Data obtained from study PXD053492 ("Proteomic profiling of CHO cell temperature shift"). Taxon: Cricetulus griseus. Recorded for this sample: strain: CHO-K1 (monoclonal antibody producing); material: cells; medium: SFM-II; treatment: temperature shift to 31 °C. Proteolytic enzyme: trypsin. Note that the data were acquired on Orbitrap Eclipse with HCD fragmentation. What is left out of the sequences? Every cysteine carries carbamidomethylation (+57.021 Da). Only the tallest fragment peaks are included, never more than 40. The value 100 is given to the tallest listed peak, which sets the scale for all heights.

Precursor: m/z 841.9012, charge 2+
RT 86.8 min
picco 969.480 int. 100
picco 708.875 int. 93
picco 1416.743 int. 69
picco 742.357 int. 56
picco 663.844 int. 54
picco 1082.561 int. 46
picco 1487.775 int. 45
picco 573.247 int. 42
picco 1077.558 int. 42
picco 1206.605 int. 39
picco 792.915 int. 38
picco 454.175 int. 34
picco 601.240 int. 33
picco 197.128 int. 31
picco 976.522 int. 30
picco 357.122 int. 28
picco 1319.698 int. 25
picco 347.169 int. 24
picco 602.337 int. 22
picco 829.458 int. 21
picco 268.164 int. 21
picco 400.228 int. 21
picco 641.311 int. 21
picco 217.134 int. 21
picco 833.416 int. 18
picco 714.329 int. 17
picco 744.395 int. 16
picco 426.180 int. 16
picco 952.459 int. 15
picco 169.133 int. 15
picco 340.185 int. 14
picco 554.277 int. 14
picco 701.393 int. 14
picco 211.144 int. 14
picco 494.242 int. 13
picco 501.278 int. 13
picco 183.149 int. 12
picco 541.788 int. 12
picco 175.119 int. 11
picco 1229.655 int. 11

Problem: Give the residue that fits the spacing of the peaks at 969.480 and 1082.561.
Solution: The match is leucine or isoleucine (L/I): gap 113.081, residue mass 113.084.

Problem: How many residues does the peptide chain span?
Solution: A total of 14 residues.

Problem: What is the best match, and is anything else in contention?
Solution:
- [Gln->pyro-Glu]-QMNPFIQVTSHQNR - 99%

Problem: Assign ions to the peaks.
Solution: 175.119 y1; 357.122 b3; 426.180 a4; 454.175 b4; 541.788 y9++; 554.277 y4; 573.247 a5; 601.240 b5; 641.311 y5; 663.844 y11++; 714.329 b6; 742.357 y6; 952.459 y8-NH3; 969.480 y8; 1082.561 y9
Apparently also in the isolation window: VPAPLETFQVTTPQR/2 at m/z 842.45, with 197.128 b2; 268.164 b3; 400.228 y3; 501.278 y4; 701.393 y6; 976.522 y8; 1206.605 y10; 1319.698 y11; 1416.743 y12; 1487.775 y13